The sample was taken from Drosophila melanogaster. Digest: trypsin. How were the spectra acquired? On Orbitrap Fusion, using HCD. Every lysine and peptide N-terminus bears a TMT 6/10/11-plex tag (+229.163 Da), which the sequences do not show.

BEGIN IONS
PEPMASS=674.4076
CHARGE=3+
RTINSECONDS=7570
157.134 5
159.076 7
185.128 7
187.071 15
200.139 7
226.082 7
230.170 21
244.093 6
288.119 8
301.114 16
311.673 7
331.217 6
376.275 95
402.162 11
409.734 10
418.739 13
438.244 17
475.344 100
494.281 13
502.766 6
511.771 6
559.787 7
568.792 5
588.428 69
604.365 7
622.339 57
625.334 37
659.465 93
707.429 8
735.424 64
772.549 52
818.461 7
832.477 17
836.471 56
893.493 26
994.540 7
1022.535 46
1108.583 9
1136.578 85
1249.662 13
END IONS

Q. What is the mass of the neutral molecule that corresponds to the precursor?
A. 2020.201 Da; that is (m/z − 1.00728) times 3.

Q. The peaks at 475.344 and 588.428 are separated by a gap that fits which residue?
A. Gap 113.084: leucine or isoleucine (L/I), residue mass 113.084.

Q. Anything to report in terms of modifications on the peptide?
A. Nope.

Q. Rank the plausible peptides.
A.
1. TYQLTGENILALVK (confidence 0.99)

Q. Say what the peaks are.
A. {"y1": 376.275, "y2": 475.344, "y3": 588.428, "y4": 659.465, "y5": 772.549, "b1": 331.217, "b2": 494.281, "b3": 622.339, "b4": 735.424, "b5": 836.471, "b6": 893.493, "b7": 1022.535, "b8": 1136.578, "b9": 1249.662, "b5-H2O": 818.461, "a4": 707.429, "a7": 994.540, "a8": 1108.583, "int(LA-CO)": 157.134, "int(TG)": 159.076, "int(LA)": 185.128, "int(GE)": 187.071, "int(EN-H2O)": 226.082, "int(EN)": 244.093, "int(TGE)": 288.119, "int(GEN)": 301.114, "int(TGEN)": 402.162, "whole tag": 230.170}